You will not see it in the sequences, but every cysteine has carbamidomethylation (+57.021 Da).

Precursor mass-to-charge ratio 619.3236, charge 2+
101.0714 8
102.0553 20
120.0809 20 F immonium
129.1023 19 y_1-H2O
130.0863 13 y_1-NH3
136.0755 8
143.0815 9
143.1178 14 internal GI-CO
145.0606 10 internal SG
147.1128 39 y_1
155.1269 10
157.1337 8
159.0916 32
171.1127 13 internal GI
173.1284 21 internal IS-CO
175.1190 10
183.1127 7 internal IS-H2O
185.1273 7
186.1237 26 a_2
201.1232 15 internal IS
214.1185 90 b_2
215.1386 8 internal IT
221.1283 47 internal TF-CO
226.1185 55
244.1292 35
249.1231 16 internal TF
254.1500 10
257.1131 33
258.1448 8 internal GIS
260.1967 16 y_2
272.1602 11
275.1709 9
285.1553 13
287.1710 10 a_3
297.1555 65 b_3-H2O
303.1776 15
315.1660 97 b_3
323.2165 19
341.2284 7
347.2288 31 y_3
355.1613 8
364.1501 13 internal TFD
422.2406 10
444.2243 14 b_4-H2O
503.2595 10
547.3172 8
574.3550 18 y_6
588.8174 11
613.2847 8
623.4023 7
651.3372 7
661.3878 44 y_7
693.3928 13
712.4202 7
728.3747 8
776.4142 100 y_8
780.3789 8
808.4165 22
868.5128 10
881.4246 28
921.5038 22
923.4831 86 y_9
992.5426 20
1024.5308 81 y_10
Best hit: (carb)-GITFDSGGISIK (confidence 99%)
Molecular formula: C54H88N14O19
Theoretical neutral mass: 1236.6350 Da
Backbone bonds with an ion: 8 of 11
Organism: Homo sapiens
Observed mass: 1236.633 Da
Order not fixed by the main ion series: G1-I2, G7-I9

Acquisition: Sample source (organism): Homo sapiens. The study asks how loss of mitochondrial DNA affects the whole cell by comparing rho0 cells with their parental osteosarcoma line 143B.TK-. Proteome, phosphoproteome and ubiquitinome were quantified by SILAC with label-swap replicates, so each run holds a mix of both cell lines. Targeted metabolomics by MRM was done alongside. Sample details: material: cells; strain: 143B.TK- and its rho0 derivative (mixed); method: SILAC labelling, Q Exactive; silac mix: rho0 cells versus parental 143B.TK- cells. For digestion, trypsin was used. How were the ions fragmented? By HCD.